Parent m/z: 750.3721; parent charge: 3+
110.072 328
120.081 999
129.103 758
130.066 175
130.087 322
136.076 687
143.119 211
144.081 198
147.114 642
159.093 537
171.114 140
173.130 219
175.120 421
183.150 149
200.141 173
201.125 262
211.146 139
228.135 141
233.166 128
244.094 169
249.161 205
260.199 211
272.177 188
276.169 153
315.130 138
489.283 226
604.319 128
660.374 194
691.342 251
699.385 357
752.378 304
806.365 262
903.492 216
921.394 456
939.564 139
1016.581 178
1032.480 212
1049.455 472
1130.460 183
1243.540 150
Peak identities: [(136.076, "imm. Y"), (175.120, "y1"), (249.161, "a2"), (276.169, "y2"), (315.130, "int(AQD)"), (489.283, "y4"), (660.374, "b6"), (691.342, "y6"), (806.365, "y7"), (921.394, "y8"), (1049.455, "y9")]
Putative peptide: IYGLNVLAQDIQDDSDNVTR - good
PTMs: none; Elemental formula: C95H153N27O36; Monoisotopic mass: 2248.0972 Da; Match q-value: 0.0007; Order not shown by the fragments: I1-V6, L7-I11, S15-D16, N17-V18

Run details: The protease here was trypsin. Fragmentation by HCD.